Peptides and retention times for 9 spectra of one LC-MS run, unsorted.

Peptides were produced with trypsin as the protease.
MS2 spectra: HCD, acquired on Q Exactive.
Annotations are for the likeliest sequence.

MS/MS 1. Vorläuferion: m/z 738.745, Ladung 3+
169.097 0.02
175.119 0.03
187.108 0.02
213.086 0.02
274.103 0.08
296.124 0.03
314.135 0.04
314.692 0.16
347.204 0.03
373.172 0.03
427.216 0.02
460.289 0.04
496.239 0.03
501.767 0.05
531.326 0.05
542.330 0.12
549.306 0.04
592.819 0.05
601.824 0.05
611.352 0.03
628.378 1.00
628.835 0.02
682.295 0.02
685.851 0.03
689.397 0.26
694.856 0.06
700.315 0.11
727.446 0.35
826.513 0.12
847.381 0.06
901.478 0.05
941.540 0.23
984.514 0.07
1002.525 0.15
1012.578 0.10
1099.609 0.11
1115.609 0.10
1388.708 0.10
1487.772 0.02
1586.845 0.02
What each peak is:
| m/z | ion |
|---|---|
| 175.119 | y1 +R |
| 347.204 | y3 +TA |
| 460.289 | y4 +L |
| 531.326 | y5 +A |
| 628.378 | y6 +P |
| 314.692 | y6++ |
| 727.446 | y7 +V |
| 826.513 | y8 +V |
| 941.540 | y9 +D |
| 1012.578 | y10 +A |
| 1099.609 | y11 +S |
| 542.330 | b5 |
| 689.397 | b6 +F |
| 901.478 | b8 +PD |
| 1002.525 | b9 +T |
| 501.767 | b9++ |
| 1115.609 | b10 +L |
| 601.824 | b11++ +S |
| 1388.708 | b13 +AD |
| 694.856 | b13++ |
| 1487.772 | b14 +V |
| 1586.845 | b15 +V |
| 611.352 | y6-NH3 |
| 984.514 | b9-H2O |
| 549.306 | b10-H2O++ |
| 592.819 | b11-H2O++ |
| 628.835 | b12-NH3++ |
| 685.851 | b13-H2O++ |
| 169.097 | internal PA |
| 213.086 | internal PD |
| 274.103 | internal SAD |
| 296.124 | internal PDT-H2O |
| 314.135 | internal PDT |
| 373.172 | internal SADV |
| 427.216 | internal PDTL |
Possible identities: {"KATQIFPDTLSADVVPALTAR": "high"}
Eluted at 191.1 min

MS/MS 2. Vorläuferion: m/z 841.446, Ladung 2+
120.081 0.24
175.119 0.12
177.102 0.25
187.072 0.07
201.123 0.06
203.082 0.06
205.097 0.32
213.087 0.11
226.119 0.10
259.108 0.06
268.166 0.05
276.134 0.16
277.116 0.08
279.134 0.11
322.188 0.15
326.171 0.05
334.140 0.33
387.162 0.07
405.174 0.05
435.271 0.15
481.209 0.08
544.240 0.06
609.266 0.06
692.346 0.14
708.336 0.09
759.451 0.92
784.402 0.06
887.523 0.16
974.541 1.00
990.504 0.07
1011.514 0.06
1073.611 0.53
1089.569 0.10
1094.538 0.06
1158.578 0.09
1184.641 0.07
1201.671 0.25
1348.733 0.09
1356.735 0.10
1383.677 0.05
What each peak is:
| m/z | ion |
|---|---|
| 175.119 | y1 +R |
| 322.188 | y2 +F |
| 435.271 | y3 +I |
| 759.451 | y6 +PQV |
| 974.541 | y8 +SQ |
| 1073.611 | y9 +V |
| 1201.671 | y10 +Q |
| 1348.733 | y11 +F |
| 205.097 | b2 +GF |
| 334.140 | b3 +E |
| 481.209 | b4 +F |
| 609.266 | b5 +Q |
| 708.336 | b6 +V |
| 1184.641 | y10-NH3 |
| 177.102 | a2 |
| 226.119 | internal QP |
| 259.108 | internal FE-H2O |
| 276.134 | internal FQ |
| 277.116 | internal FE |
| 120.081 | immonium F |
Possible identities: {"GFEFQVSQPQVIFR": "high"}
Eluted at 198.3 min

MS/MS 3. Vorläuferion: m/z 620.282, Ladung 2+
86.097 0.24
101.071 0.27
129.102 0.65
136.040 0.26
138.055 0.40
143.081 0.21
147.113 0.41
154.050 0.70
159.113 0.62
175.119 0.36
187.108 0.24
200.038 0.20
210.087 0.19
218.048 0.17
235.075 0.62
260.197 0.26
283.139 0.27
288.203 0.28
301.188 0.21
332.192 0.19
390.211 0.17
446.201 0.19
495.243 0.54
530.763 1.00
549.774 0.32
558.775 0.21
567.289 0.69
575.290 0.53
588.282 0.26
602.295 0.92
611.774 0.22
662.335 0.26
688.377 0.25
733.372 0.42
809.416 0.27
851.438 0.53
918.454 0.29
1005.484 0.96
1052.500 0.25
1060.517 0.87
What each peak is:
| m/z | ion |
|---|---|
| 147.113 | y1 +K |
| 260.197 | y2 +L |
| 662.335 | y6 |
| 733.372 | y7 +A |
| 918.454 | y9 +GQ |
| 1005.484 | y10 +S |
| 235.075 | b2 +SM(ox) |
| 129.102 | y1-H2O |
| 588.282 | precursor-CH4SO++ |
| 86.097 | immonium L/I |
| 101.071 | immonium Q |
Possible identities: {"SM(ox)SGQASEGELK": "high"}
Eluted at 56.7 min

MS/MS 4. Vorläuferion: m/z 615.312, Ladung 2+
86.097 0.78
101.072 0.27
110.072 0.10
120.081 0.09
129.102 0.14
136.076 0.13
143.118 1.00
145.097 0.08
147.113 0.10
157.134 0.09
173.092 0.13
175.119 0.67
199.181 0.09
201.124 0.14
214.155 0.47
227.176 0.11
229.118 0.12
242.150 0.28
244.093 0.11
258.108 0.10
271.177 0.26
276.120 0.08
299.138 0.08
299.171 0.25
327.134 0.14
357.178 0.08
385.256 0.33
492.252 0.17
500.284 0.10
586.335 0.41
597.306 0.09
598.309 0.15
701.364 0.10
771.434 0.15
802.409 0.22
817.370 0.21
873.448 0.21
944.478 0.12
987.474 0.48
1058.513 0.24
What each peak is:
| m/z | ion |
|---|---|
| 147.113 | y1 +K |
| 586.335 | y5 |
| 701.364 | y6 +D |
| 802.409 | y7 +T |
| 873.448 | y8 +A |
| 229.118 | b2 +LD |
| 357.178 | b3 +Q |
| 129.102 | y1-H2O |
| 492.252 | y9-H2O++ |
| 201.124 | a2 |
| 86.097 | immonium L/I |
| 101.072 | immonium Q |
Possible identities: {"LDQATDPWGVK": "high"}
Eluted at 128.9 min

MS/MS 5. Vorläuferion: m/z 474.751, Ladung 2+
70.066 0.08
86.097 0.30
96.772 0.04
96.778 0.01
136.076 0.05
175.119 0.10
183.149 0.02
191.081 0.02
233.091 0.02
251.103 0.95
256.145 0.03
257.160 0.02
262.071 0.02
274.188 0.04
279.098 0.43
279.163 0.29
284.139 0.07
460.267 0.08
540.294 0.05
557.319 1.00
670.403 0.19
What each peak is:
| m/z | ion |
|---|---|
| 175.119 | y1 +R |
| 274.188 | y2 +V |
| 460.267 | y3 +W |
| 557.319 | y4 +P |
| 279.163 | y4++ |
| 670.403 | y5 +L |
| 279.098 | b2 +DY |
| 257.160 | y2-NH3 |
| 540.294 | y4-NH3 |
| 251.103 | a2 |
| 256.145 | internal PW-CO |
| 284.139 | internal PW |
| 70.066 | immonium P |
| 86.097 | immonium L/I |
| 136.076 | immonium Y |
Possible identities: {"DYLPWVR": "high"}
Eluted at 176.6 min

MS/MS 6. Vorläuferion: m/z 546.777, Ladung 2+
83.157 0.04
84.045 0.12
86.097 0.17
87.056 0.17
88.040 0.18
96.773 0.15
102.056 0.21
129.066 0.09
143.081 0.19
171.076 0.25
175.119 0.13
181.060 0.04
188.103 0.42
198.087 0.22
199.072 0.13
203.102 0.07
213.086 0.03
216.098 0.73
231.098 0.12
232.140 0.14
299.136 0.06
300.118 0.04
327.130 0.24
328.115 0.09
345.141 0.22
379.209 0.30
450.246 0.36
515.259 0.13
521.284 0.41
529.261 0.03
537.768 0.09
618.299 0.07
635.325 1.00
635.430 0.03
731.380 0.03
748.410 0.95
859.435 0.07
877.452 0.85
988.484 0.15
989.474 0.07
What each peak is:
| m/z | ion |
|---|---|
| 175.119 | y1 +R |
| 232.140 | y2 +G |
| 379.209 | y3 +F |
| 450.246 | y4 +A |
| 521.284 | y5 +A |
| 635.325 | y6 +N |
| 748.410 | y7 +L |
| 877.452 | y8 +E |
| 216.098 | b2 +NT |
| 345.141 | b3 +E |
| 618.299 | y6-NH3 |
| 731.380 | y7-NH3 |
| 859.435 | y8-H2O |
| 198.087 | b2-H2O |
| 199.072 | b2-NH3 |
| 327.130 | b3-H2O |
| 328.115 | b3-NH3 |
| 87.056 | a1 |
| 188.103 | a2 |
| 537.768 | precursor-H2O++ |
| 143.081 | internal AA |
| 203.102 | internal TE-CO |
| 213.086 | internal TE-H2O |
| 231.098 | internal TE |
| 84.045 | immonium E-H2O |
| 86.097 | immonium L/I |
| 102.056 | immonium E |
Possible identities: {"NTELNAAFGR": "high"}
Eluted at 116.7 min

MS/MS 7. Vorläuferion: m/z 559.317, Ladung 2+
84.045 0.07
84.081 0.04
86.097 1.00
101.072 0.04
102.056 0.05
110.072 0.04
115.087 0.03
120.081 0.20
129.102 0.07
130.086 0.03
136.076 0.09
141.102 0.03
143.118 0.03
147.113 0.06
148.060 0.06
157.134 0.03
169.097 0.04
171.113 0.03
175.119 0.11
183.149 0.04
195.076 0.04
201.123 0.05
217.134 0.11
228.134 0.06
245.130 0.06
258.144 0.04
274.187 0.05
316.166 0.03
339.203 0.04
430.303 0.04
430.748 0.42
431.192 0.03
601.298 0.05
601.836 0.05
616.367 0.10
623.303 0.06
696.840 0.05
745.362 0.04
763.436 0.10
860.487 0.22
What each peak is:
| m/z | ion |
|---|---|
| 147.113 | y1 +K |
| 430.303 | y4 +GLI |
| 616.367 | y6 +AD |
| 763.436 | y7 +F |
| 860.487 | y8 +P |
| 430.748 | y8++ |
| 258.144 | b3 +SGI |
| 129.102 | y1-H2O |
| 130.086 | y1-NH3 |
| 143.118 | internal GI-CO |
| 171.113 | internal GI |
| 217.134 | internal PF-CO |
| 245.130 | internal PF |
| 316.166 | internal PFA |
| 431.192 | internal PFAD |
| 601.298 | internal PFADGL |
| 84.081 | immonium K-NH3 |
| 86.097 | immonium L/I |
| 120.081 | immonium F |
Possible identities: {"SGIPFADGLIK": "high"}
Eluted at 182.7 min

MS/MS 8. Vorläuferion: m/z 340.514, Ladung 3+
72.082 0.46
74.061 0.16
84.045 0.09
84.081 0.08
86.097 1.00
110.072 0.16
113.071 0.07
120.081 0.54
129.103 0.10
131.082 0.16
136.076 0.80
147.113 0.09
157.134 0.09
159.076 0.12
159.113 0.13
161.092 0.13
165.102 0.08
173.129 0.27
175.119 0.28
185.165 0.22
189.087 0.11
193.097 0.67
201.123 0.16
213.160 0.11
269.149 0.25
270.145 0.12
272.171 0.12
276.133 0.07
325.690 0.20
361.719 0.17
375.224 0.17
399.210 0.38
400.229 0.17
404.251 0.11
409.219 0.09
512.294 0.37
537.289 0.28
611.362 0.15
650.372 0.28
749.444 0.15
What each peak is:
| m/z | ion |
|---|---|
| 175.119 | y1 +R |
| 399.210 | y3 +SH |
| 512.294 | y4 +I |
| 611.362 | y5 +V |
| 400.229 | y7++ +TS |
| 193.097 | a2 |
| 161.092 | internal TS-CO |
| 173.129 | internal IS-CO |
| 185.165 | internal VI-CO |
| 189.087 | internal TS |
| 201.123 | internal IS |
| 213.160 | internal VI |
| 72.082 | immonium V |
| 74.061 | immonium T |
| 86.097 | immonium L/I |
| 110.072 | immonium H |
| 136.076 | immonium Y |
Possible identities: {"GYTSVISHR": "high"}
Eluted at 78.0 min

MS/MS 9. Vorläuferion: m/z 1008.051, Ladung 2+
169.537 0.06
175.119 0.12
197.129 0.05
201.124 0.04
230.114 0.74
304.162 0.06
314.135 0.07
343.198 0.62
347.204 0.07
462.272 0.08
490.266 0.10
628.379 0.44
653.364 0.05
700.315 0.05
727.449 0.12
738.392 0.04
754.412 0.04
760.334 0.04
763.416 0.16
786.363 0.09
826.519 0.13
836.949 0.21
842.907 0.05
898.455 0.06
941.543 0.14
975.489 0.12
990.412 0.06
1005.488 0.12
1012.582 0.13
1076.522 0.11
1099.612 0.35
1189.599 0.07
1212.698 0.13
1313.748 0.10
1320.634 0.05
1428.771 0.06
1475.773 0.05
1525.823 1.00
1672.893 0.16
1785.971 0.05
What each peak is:
| m/z | ion |
|---|---|
| 175.119 | y1 +R |
| 347.204 | y3 +TA |
| 628.379 | y6 +PAL |
| 727.449 | y7 +V |
| 826.519 | y8 +V |
| 941.543 | y9 +D |
| 1012.582 | y10 +A |
| 1099.612 | y11 +S |
| 1212.698 | y12 +L |
| 1313.748 | y13 +T |
| 1428.771 | y14 +D |
| 1525.823 | y15 +P |
| 763.416 | y15++ |
| 1672.893 | y16 +F |
| 836.949 | y16++ |
| 1785.971 | y17 +I |
| 230.114 | b2 +TQ |
| 343.198 | b3 +I |
| 490.266 | b4 +F |
| 462.272 | y9-H2O++ |
| 754.412 | y15-H2O++ |
| 786.363 | b7-NH3 |
| 197.129 | internal VP |
| 201.124 | internal LS |
| 314.135 | internal PDT |
Possible identities: {"TQIFPDTLSADVVPALTAR": "high"}
Eluted at 207.5 min